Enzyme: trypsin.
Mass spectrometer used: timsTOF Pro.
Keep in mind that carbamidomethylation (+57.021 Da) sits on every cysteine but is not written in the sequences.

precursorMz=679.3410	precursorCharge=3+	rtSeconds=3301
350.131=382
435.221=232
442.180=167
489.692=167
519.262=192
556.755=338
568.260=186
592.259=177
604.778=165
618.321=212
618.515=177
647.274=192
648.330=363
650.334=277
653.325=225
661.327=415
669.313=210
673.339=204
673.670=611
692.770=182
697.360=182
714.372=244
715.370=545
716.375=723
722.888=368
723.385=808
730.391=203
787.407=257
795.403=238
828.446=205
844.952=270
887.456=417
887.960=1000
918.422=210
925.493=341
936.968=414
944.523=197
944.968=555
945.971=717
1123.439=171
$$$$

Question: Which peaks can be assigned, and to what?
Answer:
mz,ion
618.321,y5
715.370,y6 +P
828.446,y7 +L
925.493,y8 +P
722.888,y12²⁺
787.407,y13²⁺ +E
887.456,y15²⁺ +SL
944.968,y16²⁺ +D
350.131,b3 +FDS
592.259,b5 +LE
604.778,b10²⁺
661.327,b11²⁺ +L
887.960,b15²⁺
697.360,y6-H2O
519.262,y9-NH3²⁺
714.372,y12-NH3²⁺
673.339,p-H2O³⁺
673.670,p-NH3³⁺
730.391,int(PHREPL)

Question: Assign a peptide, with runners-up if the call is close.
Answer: FDSLEPHREPLPGIWDK
Est. probability: 99%

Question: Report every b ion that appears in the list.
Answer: b3, b5, b10, b11 and b15.

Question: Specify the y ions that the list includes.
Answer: y5, y6, y7, y8, y12, y13, y15 and y16.